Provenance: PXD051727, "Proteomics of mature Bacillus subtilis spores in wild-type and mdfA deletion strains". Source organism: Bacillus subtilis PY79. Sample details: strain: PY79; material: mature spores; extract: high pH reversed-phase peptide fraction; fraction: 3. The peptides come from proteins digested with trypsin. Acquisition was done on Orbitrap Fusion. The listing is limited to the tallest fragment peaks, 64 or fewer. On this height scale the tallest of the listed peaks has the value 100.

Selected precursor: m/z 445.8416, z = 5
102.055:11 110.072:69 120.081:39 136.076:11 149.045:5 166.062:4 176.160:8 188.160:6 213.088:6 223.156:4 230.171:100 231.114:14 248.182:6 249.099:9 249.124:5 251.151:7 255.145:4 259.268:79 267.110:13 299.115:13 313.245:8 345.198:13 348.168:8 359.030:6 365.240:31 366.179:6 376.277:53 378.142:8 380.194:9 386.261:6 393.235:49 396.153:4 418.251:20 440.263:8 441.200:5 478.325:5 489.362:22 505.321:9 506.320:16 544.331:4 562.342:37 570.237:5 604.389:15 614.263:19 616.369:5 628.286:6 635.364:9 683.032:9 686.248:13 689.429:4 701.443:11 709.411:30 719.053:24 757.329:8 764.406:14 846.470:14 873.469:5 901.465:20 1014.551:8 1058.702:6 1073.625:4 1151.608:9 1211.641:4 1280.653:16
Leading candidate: (tmt)-YLEEHLHEVHFGEK(tmt)
Est. probability: 99%
Also possible: none found
Mods: a TMT 6/10/11-plex tag on the N-terminus and a TMT 6/10/11-plex tag on K14
Calculated monoisotopic mass: 2224.1682 Da
Precursor mass error: +1.5 ppm
Cleavages seen: 13 of 13
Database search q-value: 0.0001
Protein match: Cell cycle regulator CcrZ (ccrZ, C0SPC1)
Species: Bacillus subtilis
Matched peaks: whole tag (230.17), imm. H (110.07), y1 (376.28), b1 (393.24), imm. F (120.08), y3 (562.34), a1 (365.24), y4 (709.41), b5 (901.47), b8 (1280.65), b2 (506.32), y5 (846.47), b4 (764.41), int. EH (267.11), imm. Y (136.08), imm. E (102.06), y2 (505.32), int. EHL (380.19), b3 (635.36), int. EH-H2O (249.10), b7 (1151.61), int. HEV-H2O (348.17), b6 (1014.55), int. EEH-H2O (378.14), int. HL (251.15), int. HEV (366.18), a5 (873.47), a2 (478.33), int. HL-CO (223.16), y8 (1211.64), int. EEH (396.15), y3-H2O (544.33)